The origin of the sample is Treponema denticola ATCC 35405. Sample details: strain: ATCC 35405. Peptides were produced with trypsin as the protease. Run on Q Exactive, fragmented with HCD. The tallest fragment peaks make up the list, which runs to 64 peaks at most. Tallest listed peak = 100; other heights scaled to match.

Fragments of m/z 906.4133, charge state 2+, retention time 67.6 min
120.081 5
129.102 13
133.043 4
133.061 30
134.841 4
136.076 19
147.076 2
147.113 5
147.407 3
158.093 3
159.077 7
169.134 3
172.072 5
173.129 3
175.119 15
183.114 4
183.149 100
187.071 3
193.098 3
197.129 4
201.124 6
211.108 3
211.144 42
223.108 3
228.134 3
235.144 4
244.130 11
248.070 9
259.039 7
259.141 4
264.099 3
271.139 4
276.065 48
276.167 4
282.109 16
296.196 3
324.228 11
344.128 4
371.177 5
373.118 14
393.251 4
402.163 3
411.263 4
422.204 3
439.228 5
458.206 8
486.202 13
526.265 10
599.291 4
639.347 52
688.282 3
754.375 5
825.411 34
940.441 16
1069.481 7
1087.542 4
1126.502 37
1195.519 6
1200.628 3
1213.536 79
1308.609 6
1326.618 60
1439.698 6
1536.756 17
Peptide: DC(cam)PILSGEDADLSYTR (firm, 99%)
Modifications: carbamidomethylation on C2
Calculated monoisotopic mass: 1810.8043 Da
Error: +4.2 ppm
Share of listed intensity explained: 81%
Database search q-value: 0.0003
Order taken from the database: D1-C2
What each peak is: 133.043 [Imm-C(cam)], 136.076 [Imm-Y], 158.093 [y1-NH3], 159.077 [internal GE-CO], 173.129 [internal LS-CO], 175.119 [y1], 183.114 [internal LS-H2O], 183.149 [internal PI-CO], 187.071 [internal GE], 201.124 [internal LS], 211.144 [internal PI], 248.070 [a2], 259.141 [y2-NH3], 276.065 [b2], 276.167 [y2], 324.228 [internal PIL], 371.177 [internal C(cam)PI], 373.118 [b3], 411.263 [internal PILS], 422.204 [y3-NH3], 439.228 [y3], 458.206 [a4], 486.202 [b4], 526.265 [y4], 599.291 [b5], 639.347 [y5], 754.375 [y6], 825.411 [y7], 940.441 [y8], 1069.481 [y9], 1126.502 [y10], 1195.519 [y11-H2O], 1213.536 [y11], 1308.609 [y12-H2O], 1326.618 [y12], 1439.698 [y13], 1536.756 [y14]